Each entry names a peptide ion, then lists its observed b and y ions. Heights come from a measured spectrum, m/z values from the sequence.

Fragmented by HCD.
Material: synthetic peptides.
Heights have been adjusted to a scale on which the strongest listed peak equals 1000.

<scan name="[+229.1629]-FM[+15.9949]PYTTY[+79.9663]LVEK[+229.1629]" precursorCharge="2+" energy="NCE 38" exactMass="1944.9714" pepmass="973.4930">
<peak_mz>376.276 377.239 505.318 524.274 604.387 717.471 784.390 785.377 960.500 1061.548 1162.596 1325.659 1422.712</peak_mz>
<height>860 1000 520 410 300 240 30 30 160 140 170 40 220</height>
<ann>"y1" "b1" "y2" "b2" "y3" "y4" "b4" "y10++" "y5" "y6" "y7" "y8" "y9"</ann>
</scan>

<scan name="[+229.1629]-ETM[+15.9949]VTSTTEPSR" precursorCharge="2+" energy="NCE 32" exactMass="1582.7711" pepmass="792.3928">
<peak_mz>175.119 359.204 777.374 878.421 1225.582</peak_mz>
<height>167 1000 167 167 333</height>
<ann>"y1" "y3" "y7" "y8" "b9"</ann>
</scan>

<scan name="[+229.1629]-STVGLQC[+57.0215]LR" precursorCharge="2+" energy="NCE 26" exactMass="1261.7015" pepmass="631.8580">
<peak_mz>175.119 288.203 317.202 418.250 448.234 517.318 574.340 576.292 687.424 689.376 746.398 815.482 845.466 946.514 975.513 1088.597</peak_mz>
<height>1000 220 520 400 110 560 380 190 690 100 650 800 310 450 500 380</height>
<ann>"y1" "y2" "b1" "b2" "y3" "b3" "b4" "y4" "b5" "y5" "y6" "b6" "y7" "y8" "b7" "b8"</ann>
</scan>

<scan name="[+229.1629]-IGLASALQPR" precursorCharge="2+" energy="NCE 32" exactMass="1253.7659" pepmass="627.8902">
<peak_mz>175.119 272.172 343.254 400.230 400.276 513.360 584.397 742.466 855.550 912.526 983.609</peak_mz>
<height>110 270 650 50 210 270 210 620 460 1000 540</height>
<ann>"y1" "y2" "b1" "y3" "b2" "b3" "b4" "b6" "b7" "y9" "b8"</ann>
</scan>

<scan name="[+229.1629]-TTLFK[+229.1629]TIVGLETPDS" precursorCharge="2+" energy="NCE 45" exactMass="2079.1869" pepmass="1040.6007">
<peak_mz>106.050 221.077 318.130 331.218 419.177 432.266 545.350 632.407 681.942 692.418 710.452 766.994 831.516 1049.676 1150.724 1419.898</peak_mz>
<height>13 184 816 671 105 1000 961 645 290 632 540 39 26 237 158 26</height>
<ann>"y1" "y2" "y3" "b1" "y4" "b2" "b3" "b7++" "b8++" "b4" "b9++" "b10++" "b11++" "b5" "b6" "b9"</ann>
</scan>

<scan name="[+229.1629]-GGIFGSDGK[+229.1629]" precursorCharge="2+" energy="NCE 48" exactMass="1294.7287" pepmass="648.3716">
<peak_mz>287.192 344.213 376.276 433.297 457.297 548.324 604.366 635.356 661.387 692.378 839.446 863.446</peak_mz>
<height>330 1000 290 750 470 90 160 60 80 120 60 110</height>
<ann>"b1" "b2" "y1" "y2" "b3" "y3" "b4" "y4" "b5" "y5" "y6" "b7"</ann>
</scan>

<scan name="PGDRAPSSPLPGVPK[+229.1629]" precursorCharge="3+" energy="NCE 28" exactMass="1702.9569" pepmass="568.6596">
<peak_mz>155.081 237.168 341.169 363.739 376.276 384.685 433.212 473.328 489.754 538.280 566.791 572.397 616.325 629.418 726.471 768.363 978.500 1132.575</peak_mz>
<height>170 160 20 310 50 30 190 1000 100 30 120 30 40 80 250 70 200 10</height>
<ann>"b2" "y2++" "b7++" "y5++" "y1" "b8++" "b9++" "y2" "b10++" "b11++" "b12++" "y3" "b13++" "y4" "y5" "b8" "b10" "b12"</ann>
</scan>

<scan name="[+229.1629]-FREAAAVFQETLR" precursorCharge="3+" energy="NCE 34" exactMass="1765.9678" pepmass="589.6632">
<peak_mz>175.119 267.173 288.203 323.680 331.695 367.213 377.239 389.251 397.214 402.732 438.250 446.748 482.267 487.785 518.293 533.340 561.319 625.348 646.352 689.869 695.875 740.393 793.420 796.935 804.457 875.494 892.489 963.526 974.562 1034.563 1105.600 1121.630 1234.643</peak_mz>
<height>950 260 120 50 350 150 50 570 190 290 720 20 20 1000 500 10 730 740 650 700 30 400 760 140 50 150 170 110 110 70 70 40 20</height>
<ann>"y1" "b2++" "y2" "y5++" "b3++" "b4++" "b1" "y3" "y6++" "b5++" "b6++" "y7++" "y8++" "b7++" "y4" "b2" "b8++" "b9++" "y5" "b10++" "y12++" "b11++" "y6" "b12++" "b5" "b6" "y7" "y8" "b7" "y9" "y10" "b8" "y11"</ann>
</scan>